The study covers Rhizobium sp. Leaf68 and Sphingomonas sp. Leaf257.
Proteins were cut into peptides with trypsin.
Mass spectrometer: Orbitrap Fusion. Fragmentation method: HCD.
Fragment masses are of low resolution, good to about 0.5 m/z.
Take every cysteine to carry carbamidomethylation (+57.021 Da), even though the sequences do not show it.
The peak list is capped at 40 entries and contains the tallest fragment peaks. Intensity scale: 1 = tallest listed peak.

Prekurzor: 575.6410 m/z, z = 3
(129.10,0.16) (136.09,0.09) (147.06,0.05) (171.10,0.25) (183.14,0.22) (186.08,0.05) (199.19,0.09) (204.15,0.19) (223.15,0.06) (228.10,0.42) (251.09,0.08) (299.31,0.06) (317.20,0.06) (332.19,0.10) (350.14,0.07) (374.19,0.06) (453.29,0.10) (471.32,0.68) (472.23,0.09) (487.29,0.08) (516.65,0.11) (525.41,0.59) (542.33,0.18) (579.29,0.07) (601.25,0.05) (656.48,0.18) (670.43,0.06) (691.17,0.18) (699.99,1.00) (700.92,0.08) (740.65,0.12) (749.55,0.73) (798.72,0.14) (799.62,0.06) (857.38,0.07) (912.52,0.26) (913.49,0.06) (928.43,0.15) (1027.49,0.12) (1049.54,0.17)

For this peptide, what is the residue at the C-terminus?
The residue is lysine (K).

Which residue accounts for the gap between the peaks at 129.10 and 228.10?
A residue mass of 99.07, that of valine (V), matches the observed gap of 99.00.

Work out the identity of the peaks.
| m/z | ion |
|---|---|
| 147.06 | y1 +K |
| 204.15 | y2 +G |
| 317.20 | y3 +L |
| 374.19 | y4 +G |
| 471.32 | y5 +P |
| 542.33 | y6 +A |
| 670.43 | y7 +Q |
| 912.52 | y9 +NQ |
| 1049.54 | y10 +H |
| 525.41 | y10 2+ |
| 656.48 | y12 2+ +YV |
| 699.99 | y13 2+ +S |
| 749.55 | y14 2+ +V |
| 129.10 | b2 +GA |
| 228.10 | b3 +V |
| 186.08 | y2-H2O |
| 453.29 | y5-H2O |
| 740.65 | y14-H2O 2+ |
| 136.09 | immonium Y |
| 472.23 | y5 M+1 |
| 913.49 | y9 M+1 |

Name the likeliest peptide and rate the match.
GAVVSYVHNQQAPGLGK
Confidence: 0.99
Alternatives: n/a

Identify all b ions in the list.
b2 and b3.

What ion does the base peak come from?
Peak m/z 699.99 -> y13 2+: the last 13 residues (SYVHNQQAPGLGK), charge 2+.

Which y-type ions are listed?
y1, y2, y3, y4, y5, y6, y7, y9, y10, y12, y13 and y14.